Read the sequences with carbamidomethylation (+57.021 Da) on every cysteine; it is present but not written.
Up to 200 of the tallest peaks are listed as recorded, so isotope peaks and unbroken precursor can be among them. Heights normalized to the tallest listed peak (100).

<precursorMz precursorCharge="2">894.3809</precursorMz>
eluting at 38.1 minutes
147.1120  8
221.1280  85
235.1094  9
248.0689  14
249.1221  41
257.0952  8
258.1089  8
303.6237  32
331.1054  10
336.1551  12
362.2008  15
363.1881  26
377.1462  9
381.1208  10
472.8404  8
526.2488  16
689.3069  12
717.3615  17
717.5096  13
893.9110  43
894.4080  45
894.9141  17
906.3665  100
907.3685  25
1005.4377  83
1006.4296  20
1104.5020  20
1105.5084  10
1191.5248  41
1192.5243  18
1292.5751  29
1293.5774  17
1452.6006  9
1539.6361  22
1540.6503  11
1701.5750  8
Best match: TFSCTSVVGCYYTDK (0.99)
Formula: C77H114N18O27S2
Calculated monoisotopic mass: 1786.7542 Da
Precursor error: -3.9 ppm
Share of listed intensity explained: 70%
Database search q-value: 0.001
Source protein: Cyclic nucleotide phosphodiesterase inhibitor (pdiA, P22549)
Location: 38-52
Species: Dictyostelium discoideum
Measured neutral mass: 1786.747 Da
Order not shown by the fragments: T1-F2, G9-C10, T13-D14
Explained peaks: y1 = 147.1120, a2 = 221.1280, internal SC = 248.0689, b2 = 249.1221, b3 = 336.1551, y3 = 363.1881, internal GCY = 381.1208, y4 = 526.2488, y5 = 689.3069, y7 = 906.3665, y7 13C = 907.3685, y8 = 1005.4377, y9 = 1104.5020, y9 13C = 1105.5084, y10 = 1191.5248, y10 13C = 1192.5243, y11 = 1292.5751, y11 13C = 1293.5774, y12 = 1452.6006, y13 = 1539.6361, y13 13C = 1540.6503

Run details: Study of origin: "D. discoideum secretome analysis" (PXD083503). Sample: Dictyostelium discoideum. The sample: material: culture supernatant (secretome); treatment: starvation; time: 6 h; medium: phosphate buffer-sorbitol with 100 µM CaCl2. Proteins were subjected to digestion with trypsin. MS used: Q Exactive.